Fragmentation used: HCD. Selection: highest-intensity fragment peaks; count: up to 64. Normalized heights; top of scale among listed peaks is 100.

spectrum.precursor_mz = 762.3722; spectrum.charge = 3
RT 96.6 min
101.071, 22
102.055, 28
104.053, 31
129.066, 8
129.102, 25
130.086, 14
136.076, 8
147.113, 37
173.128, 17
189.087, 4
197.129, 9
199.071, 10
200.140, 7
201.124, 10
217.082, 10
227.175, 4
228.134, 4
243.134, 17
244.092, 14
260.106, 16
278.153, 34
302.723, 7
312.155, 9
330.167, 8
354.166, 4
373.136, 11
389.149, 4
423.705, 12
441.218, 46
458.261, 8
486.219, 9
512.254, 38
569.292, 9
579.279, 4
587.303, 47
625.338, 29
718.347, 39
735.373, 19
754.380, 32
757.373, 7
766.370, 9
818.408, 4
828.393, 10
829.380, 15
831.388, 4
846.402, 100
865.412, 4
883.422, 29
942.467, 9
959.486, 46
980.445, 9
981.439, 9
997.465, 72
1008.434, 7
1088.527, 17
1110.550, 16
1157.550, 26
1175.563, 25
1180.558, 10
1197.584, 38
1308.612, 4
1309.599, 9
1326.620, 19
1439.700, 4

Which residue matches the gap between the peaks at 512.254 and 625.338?
That is a gap of 113.084, so it matches leucine or isoleucine (L/I) (residue mass 113.084).

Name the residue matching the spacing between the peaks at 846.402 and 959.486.
A residue mass of 113.084, that of leucine or isoleucine (L/I), matches the observed gap of 113.084.

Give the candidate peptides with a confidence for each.
KTDLEMQIESLNEELAYMK (99%)

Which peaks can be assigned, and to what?
imm(Q) (101.07), imm(E) (102.06), imm(M) (104.05), y1-H2O (129.10), y1-NH3 (130.09), imm(Y) (136.08), y1 (147.11), internal SL-CO (173.13), internal TD-CO (189.09), internal TD-H2O (199.07), internal LN-CO (200.14), internal SL (201.12), internal TD (217.08), internal LN (228.13), internal LE (243.13), internal NE (244.09), internal MQ (260.11), y2 (278.15), internal TDL-H2O (312.16), internal TDL (330.17), internal NEE (373.14), internal EMQ (389.15), b7++ (423.71), y3 (441.22), b4 (458.26), internal LNEE (486.22), y4 (512.25), b5-H2O (569.29), b10-H2O++ (579.28), b5 (587.30), y5 (625.34), b6 (718.35), y6 (754.38), b13++ (766.37), a7 (818.41), b7-H2O (828.39), b7-NH3 (829.38), b7 (846.40), y7-H2O (865.41), y7 (883.42), b8-NH3 (942.47), b8 (959.49), y8-NH3 (980.45), y8 (997.47), b9 (1088.53), y9 (1110.55), b10-H2O (1157.55), b10 (1175.56), y10-NH3 (1180.56), y10 (1197.58), y11-H2O (1308.61), y11-NH3 (1309.60), y11 (1326.62), y12 (1439.70)

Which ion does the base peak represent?
The ion observed at m/z 846.402 is b7. It represents the first 7 residues (KTDLEMQ), charge 1+.

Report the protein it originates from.
Keratin, type I cytoskeletal 13 (KRT13, P13646), residues 222 to 240.